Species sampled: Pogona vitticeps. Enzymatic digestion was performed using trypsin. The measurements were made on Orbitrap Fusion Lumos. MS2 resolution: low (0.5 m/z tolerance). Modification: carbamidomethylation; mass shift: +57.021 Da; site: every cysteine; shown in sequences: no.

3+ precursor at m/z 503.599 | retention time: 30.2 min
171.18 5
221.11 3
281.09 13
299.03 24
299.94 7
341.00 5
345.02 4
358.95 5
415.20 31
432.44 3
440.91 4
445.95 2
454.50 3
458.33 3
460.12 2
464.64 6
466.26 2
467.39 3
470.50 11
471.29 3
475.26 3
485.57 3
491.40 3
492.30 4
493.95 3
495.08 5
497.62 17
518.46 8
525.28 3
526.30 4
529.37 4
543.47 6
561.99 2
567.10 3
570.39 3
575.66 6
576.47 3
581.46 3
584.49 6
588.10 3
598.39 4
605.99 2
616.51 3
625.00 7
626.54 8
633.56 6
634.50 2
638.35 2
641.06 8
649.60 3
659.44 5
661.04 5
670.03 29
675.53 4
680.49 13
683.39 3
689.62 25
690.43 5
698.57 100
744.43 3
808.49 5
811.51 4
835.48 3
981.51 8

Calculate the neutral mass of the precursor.
1507.775 Da, from (m/z − 1.00728) × 3.

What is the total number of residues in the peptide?
The peptide has 15 residues.

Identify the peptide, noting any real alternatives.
{"IGSTDNLKHQPGGGK": "99%"}

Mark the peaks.
415.20 = y5 | 543.47 = y6 | 680.49 = y7 | 808.49 = y8 | 518.46 = y10 2+ | 626.54 = y12 2+ | 670.03 = y13 2+ | 698.57 = y14 2+ | 171.18 = b2 | 689.62 = y14-H2O 2+ | 497.62 = parent-H2O 3+

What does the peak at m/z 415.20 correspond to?
That's y5 at m/z 415.20, in other words the last 5 residues (PGGGK), charge 1+.

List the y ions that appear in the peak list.
y5, y6, y7, y8, y10, y12, y13 and y14.